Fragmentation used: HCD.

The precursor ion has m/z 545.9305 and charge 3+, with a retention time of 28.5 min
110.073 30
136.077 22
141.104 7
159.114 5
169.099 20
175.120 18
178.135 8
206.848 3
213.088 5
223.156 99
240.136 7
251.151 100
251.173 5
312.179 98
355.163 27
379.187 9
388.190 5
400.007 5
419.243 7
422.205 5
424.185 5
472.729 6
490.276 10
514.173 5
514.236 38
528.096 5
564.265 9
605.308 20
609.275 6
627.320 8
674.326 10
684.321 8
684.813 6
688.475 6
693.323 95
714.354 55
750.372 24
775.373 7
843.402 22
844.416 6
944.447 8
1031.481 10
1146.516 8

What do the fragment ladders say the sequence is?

A neutral mass of 1634.770 Da follows from the precursor at m/z 545.9305 with charge 3+.

Reading the y ions from the C-terminus, with water plus a proton (19.018) as the start:
y1 175.120: +156.102 = R
y2 312.179: +137.059 = H
y4 514.236: +202.057 = possibly D + S (order not shown)
y5 627.320: +113.084 = L/I
y6 714.354: +87.034 = S
y7 843.402: +129.048 = E
y8 944.447: +101.045 = T
y9 1031.481: +87.034 = S
y10 1146.516: +115.035 = D
From the last y ion up to MH+: 489.26 = a gap that this step does not resolve

Start at 1.007 (a proton) and follow the b series from the N-terminus:
b2 251.151: +250.144 = possibly H + L/I (order not shown)
b4 419.243: +168.092 = possibly A + P (order not shown)
b5 490.276: +71.033 = A
b6 605.308: +115.032 = D

Putting the steps together: [250.144][168.092]ADSTESL[202.057]HR. This is not a full sequence. L stands for leucine or isoleucine, which have the same mass.

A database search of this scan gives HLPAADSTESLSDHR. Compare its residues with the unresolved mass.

250.144: HL, 250.143 by calculation
168.092: PA, 168.090 by calculation
202.057: SD, 202.059 by calculation
The whole peptide comes to 1634.765 Da, against 1634.770 measured.

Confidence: 99%
Ions assigned:
Imm-H: 110.073
PA-CO internal: 141.104
PA internal: 169.099
y1: 175.120
a2: 223.156
PAA internal: 240.136
b2: 251.151
y2: 312.179
PAAD internal: 355.163
b8-H2O++: 388.190
b4: 419.243
y7++: 422.205
y8++: 472.729
b5: 490.276
y4: 514.236
b6: 605.308
y11++: 609.275
y5: 627.320
b7-H2O: 674.326
y13-H2O++: 684.321
y13-NH3++: 684.813
y13++: 693.323
y6: 714.354
b8-H2O: 775.373
y7: 843.402
y8: 944.447
y9: 1031.481
y10: 1146.516